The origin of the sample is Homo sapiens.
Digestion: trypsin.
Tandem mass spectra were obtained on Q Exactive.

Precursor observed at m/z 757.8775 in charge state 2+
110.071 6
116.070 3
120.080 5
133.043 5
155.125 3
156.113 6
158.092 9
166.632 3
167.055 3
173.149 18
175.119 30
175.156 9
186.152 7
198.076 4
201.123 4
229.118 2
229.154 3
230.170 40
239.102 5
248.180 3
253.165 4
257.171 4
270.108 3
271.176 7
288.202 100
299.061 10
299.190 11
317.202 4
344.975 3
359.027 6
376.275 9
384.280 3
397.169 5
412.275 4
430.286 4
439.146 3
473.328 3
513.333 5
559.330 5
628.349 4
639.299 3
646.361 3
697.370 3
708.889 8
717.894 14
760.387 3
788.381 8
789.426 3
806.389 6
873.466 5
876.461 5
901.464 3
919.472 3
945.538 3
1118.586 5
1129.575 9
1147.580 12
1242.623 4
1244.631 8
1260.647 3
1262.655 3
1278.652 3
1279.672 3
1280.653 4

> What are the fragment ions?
{"Imm-C(cam)": 133.04, "y_1-NH3": 158.09, "y_1": 175.12, "internal LD-CO": 201.12, "internal LD": 229.12, "cleaved tag": 230.17, "y_2-NH3": 271.18, "y_2": 288.20, "b_1": 397.17, "b_2-H3PO4": 412.28, "b_4-H3PO4": 628.35, "b_3": 639.30, "p-H3PO4++": 708.89, "b_5-H3PO4": 788.38, "y_6": 789.43, "y_7": 876.46, "b_6-H3PO4": 901.46, "y_9": 1118.59, "b_8-H3PO4": 1129.58}

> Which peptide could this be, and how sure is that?
[+229.1629]-S[+79.9663]LESC[+57.0215]LLDLR (very likely) / [+229.1629]-SLES[+79.9663]C[+57.0215]LLDLR (long shot)

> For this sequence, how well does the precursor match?
Error -0.7 ppm vs. calculated m/z 757.8780.

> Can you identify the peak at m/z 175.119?
The peak at m/z 175.119 is y_1: the last residue (R), charge 1+.

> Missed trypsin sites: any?
There are none.